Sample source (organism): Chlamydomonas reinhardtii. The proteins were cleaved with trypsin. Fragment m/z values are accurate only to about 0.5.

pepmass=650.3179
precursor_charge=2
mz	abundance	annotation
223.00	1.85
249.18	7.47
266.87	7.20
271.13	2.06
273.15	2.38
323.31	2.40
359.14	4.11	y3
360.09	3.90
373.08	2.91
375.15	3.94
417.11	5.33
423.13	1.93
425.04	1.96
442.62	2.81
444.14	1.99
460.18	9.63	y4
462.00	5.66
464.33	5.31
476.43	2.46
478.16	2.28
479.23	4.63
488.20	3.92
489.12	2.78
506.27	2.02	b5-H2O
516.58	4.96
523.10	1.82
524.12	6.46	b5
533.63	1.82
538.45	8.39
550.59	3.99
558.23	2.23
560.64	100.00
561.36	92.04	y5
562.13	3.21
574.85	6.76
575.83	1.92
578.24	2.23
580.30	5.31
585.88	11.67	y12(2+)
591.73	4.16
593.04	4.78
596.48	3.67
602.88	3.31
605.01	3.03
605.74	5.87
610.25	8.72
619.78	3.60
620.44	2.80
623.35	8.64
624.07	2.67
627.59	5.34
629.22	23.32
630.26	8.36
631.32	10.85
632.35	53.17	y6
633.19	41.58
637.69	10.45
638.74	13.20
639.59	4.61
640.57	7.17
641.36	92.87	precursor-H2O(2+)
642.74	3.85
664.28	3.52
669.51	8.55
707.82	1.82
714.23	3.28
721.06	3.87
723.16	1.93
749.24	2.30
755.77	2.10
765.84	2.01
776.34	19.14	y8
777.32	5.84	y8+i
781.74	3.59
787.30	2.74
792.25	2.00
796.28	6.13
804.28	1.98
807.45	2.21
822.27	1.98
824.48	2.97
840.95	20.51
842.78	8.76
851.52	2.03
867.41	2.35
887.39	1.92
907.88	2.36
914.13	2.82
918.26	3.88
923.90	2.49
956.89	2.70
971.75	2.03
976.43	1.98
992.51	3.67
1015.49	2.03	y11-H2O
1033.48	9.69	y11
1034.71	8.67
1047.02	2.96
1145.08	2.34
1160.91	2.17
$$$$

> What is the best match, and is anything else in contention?
EHGSIGSATTPSR
Probability: 99%